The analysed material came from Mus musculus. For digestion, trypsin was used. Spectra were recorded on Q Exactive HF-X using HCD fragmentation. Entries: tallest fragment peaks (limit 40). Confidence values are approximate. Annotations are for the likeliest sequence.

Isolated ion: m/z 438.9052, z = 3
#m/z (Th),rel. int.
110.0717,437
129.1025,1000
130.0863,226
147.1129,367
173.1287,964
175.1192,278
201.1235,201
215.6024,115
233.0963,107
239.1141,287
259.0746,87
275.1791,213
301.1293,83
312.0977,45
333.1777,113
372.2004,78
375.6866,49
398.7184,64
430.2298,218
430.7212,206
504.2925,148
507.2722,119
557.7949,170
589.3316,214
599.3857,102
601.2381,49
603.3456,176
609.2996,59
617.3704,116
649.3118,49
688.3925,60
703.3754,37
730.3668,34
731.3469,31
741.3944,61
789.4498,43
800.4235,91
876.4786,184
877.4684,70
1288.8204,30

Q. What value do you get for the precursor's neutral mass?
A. Mass (neutral) 1313.694 Da, computed as (m/z − 1.00728) × 3.

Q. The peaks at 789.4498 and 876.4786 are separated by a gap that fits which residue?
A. Observed 87.0288, residue mass 87.0320, matched to serine (S).

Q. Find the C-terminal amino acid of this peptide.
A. Lysine, written K.

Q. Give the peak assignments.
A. 147.1129 y1 +K | 333.1777 y3 +GE | 589.3316 y6 +GAK | 688.3925 y7 +V | 789.4498 y8 +T | 876.4786 y9 +S | 507.2722 y10^2 +H | 557.7949 y11^2 +T | 372.2004 y11^3 | 201.1235 b2 +SI | 129.1025 y1-H2O | 130.0863 y1-NH3 | 430.2298 y9-NH3^2 | 609.2996 b6-H2O | 173.1287 a2 | 239.1141 int(TH) | 110.0717 imm(H)

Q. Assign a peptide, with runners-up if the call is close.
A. SITHSTVGAKGEK
Confidence: firm, 99%